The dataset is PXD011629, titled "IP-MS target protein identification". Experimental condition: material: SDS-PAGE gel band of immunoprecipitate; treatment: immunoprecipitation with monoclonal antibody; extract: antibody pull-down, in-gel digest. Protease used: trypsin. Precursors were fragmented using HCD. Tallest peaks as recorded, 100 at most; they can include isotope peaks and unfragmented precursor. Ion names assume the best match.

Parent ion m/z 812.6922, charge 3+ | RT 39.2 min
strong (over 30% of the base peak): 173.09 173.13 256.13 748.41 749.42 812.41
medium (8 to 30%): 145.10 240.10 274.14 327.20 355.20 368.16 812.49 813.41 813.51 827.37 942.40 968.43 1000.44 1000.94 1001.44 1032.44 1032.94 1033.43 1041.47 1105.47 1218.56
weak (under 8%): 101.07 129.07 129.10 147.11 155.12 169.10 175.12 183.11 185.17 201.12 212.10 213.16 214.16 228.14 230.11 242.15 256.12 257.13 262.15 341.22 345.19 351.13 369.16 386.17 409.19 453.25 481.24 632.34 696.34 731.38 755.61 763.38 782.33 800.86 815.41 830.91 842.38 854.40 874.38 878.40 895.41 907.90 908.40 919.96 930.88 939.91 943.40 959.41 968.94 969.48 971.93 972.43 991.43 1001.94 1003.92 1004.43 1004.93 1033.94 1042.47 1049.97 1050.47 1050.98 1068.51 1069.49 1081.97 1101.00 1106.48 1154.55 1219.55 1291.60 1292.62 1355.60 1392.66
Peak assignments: 175.12 [y1], 262.15 [y2], 409.19 [y3], 696.34 [y6], 827.37 [y7], 942.40 [y8], 1105.47 [y9], 1218.56 [y10], 1355.60 [y11], 800.86 [y14++], 874.38 [y15++], 1003.92 [y18++], 1032.44 [y19++], 1081.97 [y20++], 173.09 [b2], 274.14 [b3], 345.19 [y3-CH4SO], 632.34 [y6-CH4SO], 763.38 [y7-CH4SO], 878.40 [y8-CH4SO], 1041.47 [y9-CH4SO], 1154.55 [y10-CH4SO], 1291.60 [y11-CH4SO], 1392.66 [y12-CH4SO], 842.38 [y15-CH4SO++], 930.88 [y16-H2O++], 971.93 [y18-CH4SO++], 1000.44 [y19-CH4SO++], 1049.97 [y20-CH4SO++], 256.13 [b3-H2O], 355.20 [b4-H2O], 145.10 [a2], 257.13 [b3-H2O iso1], 943.40 [y8 iso1], 972.43 [y18-CH4SO++ iso1], 1000.94 [y19-CH4SO++ iso1], 1001.44 [y19-CH4SO++ iso2], 1001.94 [y19-CH4SO++ iso3], 1032.94 [y19++ iso1], 1033.43 [y19++ iso2], 1033.94 [y19++ iso3], 1042.47 [y9-CH4SO iso1], 1106.48 [y9 iso1], 1219.55 [y10 iso1]
Proposed peptides:
1. TATVGGAMM[+15.9949]GSTHIYDMSTVM[+15.9949]SR, 0.90
2. TATVGGAM[+15.9949]MGSTHIYDMSTVM[+15.9949]SR, 0.05
Chemical formula: C98H162N28O36S4
Theoretical neutral mass: 2435.0589 Da
Error: -1.7 ppm
Cleavages seen: 15 of 22
Protein match: Splicing factor 3B subunit 2 (SF3B2, Q13435)
Protein's organism: Homo sapiens
Neutral mass: 2435.055 Da
Residues the ladder does not order: T1-A2, G6-M8, G10-T12, S18-V20